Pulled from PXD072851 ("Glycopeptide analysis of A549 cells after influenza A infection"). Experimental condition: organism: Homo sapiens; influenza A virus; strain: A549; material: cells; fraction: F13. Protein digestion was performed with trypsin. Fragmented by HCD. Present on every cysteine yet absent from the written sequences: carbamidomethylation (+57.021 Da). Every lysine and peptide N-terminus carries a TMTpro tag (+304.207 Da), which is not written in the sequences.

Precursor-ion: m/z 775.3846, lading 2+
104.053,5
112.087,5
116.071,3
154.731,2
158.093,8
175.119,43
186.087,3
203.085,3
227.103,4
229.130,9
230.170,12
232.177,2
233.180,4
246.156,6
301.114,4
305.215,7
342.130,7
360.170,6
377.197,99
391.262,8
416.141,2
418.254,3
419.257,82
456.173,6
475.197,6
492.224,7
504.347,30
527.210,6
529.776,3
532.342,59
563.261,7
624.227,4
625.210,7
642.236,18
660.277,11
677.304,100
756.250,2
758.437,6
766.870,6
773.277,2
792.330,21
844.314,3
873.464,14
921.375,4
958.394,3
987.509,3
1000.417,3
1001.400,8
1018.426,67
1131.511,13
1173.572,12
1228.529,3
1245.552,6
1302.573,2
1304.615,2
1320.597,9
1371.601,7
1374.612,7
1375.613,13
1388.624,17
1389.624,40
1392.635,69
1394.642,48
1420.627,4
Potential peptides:
* NIPEDNADMAR, 99%
Modifications: only the fixed ones
Chemical formula: C57[13C]7H105N17[15N]2O23S
Explained intensity: 72%
Bond coverage: 10 of 10
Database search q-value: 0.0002
Neutral mass: 1548.755 Da
Fragment assignments: 104.053 (Imm-M) | 112.087 (Imm-R-NH3) | 158.093 (y1-NH3+) | 175.119 (y1+) | 186.087 (internal NA) | 203.085 (internal MA) | 227.103 (internal PE) | 229.130 (y2-NH3+) | 246.156 (y2+) | 301.114 (internal DNA) | 305.215 (whole tag) | 342.130 (internal PED) | 360.170 (y3-NH3+) | 377.197 (y3+) | 391.262 (a1+) | 416.141 (internal DNAD) | 419.257 (b1+) | 456.173 (internal PEDN) | 475.197 (y4-NH3+) | 492.224 (y4+) | 504.347 (a2+) | 527.210 (internal PEDNA) | 532.342 (b2+) | 563.261 (y5+) | 642.236 (internal PEDNAD) | 660.277 (y6-NH3+) | 677.304 (y6+) | 758.437 (b4+) | 766.870 (precursor-NH3++) | 792.330 (y7+) | 873.464 (b5+) | 921.375 (y8+) | 987.509 (b6+) | 1000.417 (y9-H2O+) | 1001.400 (y9-NH3+) | 1018.426 (y9+) | 1131.511 (y10+) | 1173.572 (b8+) | 1304.615 (b9+)